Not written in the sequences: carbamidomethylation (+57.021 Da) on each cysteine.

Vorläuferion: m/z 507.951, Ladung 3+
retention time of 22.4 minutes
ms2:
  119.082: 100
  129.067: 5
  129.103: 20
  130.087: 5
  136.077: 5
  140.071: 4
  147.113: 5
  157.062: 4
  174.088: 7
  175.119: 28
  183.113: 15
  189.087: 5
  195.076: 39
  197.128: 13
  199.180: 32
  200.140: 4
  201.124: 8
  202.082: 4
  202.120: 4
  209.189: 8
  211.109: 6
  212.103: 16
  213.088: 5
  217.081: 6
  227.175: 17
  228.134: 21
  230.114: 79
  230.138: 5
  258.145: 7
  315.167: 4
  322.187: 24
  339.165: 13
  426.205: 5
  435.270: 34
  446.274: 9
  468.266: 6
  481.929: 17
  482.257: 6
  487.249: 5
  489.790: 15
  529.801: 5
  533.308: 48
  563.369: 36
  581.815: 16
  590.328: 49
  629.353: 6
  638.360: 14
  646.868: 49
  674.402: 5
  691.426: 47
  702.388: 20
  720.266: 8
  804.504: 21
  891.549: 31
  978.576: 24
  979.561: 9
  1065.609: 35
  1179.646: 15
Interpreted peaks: 175.119 y1 +R, 322.187 y2 +F, 435.270 y3 +L, 563.369 y4 +K, 691.426 y5 +Q, 804.504 y6 +L, 891.549 y7 +S, 446.274 y7++, 978.576 y8 +S, 489.790 y8++, 1065.609 y9 +S, 533.308 y9++, 1179.646 y10 +N, 590.328 y10++, 646.868 y11++ +L, 230.114 b2 +TQ, 674.402 y5-NH3, 581.815 y10-NH3++, 638.360 y11-NH3++, 702.388 y12-NH3++, 212.103 b2-H2O, 213.088 b2-NH3, 202.120 a2, 174.088 int. NS-CO, 183.113 int. SL-H2O, 200.140 int. LN-CO, 201.124 int. SL, 202.082 int. NS, 228.134 int. LN, 315.167 int. LNS
Assignment: TQLNSSSLQKLFR
Conf.: almost certain, 99%
PTMs: none
Matched intensity: 65%
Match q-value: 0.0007
Source protein: Serine/threonine-protein kinase MARK2 (MARK2, Q7KZI7)
Protein positions: 87-99
Protein's organism: Homo sapiens
Stretches of unproven order: T1-Q2

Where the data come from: The biological source of the sample is Homo sapiens. Digestion was done with trypsin. Instrument used: Q Exactive HF. Fragmentation used: HCD.